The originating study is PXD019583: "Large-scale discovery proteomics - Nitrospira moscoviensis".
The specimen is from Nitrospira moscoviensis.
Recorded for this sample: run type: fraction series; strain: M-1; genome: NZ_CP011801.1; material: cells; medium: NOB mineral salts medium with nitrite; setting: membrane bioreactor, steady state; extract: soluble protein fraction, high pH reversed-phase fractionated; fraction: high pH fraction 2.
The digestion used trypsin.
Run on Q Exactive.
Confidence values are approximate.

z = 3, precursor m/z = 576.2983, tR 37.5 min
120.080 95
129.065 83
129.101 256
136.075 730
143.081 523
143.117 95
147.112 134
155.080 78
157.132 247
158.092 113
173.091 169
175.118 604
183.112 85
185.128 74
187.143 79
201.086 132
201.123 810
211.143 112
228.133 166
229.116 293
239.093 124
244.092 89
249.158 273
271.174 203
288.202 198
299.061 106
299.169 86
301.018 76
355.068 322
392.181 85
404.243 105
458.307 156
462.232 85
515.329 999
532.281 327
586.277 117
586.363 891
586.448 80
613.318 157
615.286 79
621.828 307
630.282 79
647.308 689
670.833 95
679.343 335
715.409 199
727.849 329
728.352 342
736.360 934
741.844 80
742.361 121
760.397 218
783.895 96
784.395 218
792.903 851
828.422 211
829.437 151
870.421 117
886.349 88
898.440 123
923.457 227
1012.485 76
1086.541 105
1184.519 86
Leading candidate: AALNDREQNEAGGILR
P(correct): 99%
Lower-ranked matches: none found
PTMs: none
Protein's organism: Nitrospira moscoviensis
Order not fixed by the main ion series: E7-Q8, G13-I14
Labelled peaks: [(175.118, "y(1)"), (288.202, "y(2)"), (458.307, "y(4)"), (515.329, "y(5)"), (586.363, "y(6)"), (715.409, "y(7)"), (1086.541, "y(10)"), (621.828, "y(11)^2+"), (679.343, "y(12)^2+"), (736.360, "y(13)^2+"), (792.903, "y(14)^2+"), (828.422, "y(15)^2+"), (143.081, "b(2)"), (898.440, "b(8)"), (1012.485, "b(9)"), (158.092, "y(1)-NH3"), (271.174, "y(2)-NH3"), (613.318, "y(11)-NH3^2+"), (670.833, "y(12)-NH3^2+"), (727.849, "y(13)-NH3^2+"), (783.895, "y(14)-H2O^2+"), (784.395, "y(14)-NH3^2+"), (129.065, "AG internal"), (157.132, "AL-CO internal"), (173.091, "EA-CO internal"), (185.128, "AL internal"), (201.086, "EA internal"), (228.133, "LN internal"), (244.092, "NE internal"), (299.169, "ALN internal"), (728.352, "y(13)-NH3^2+ 13C")]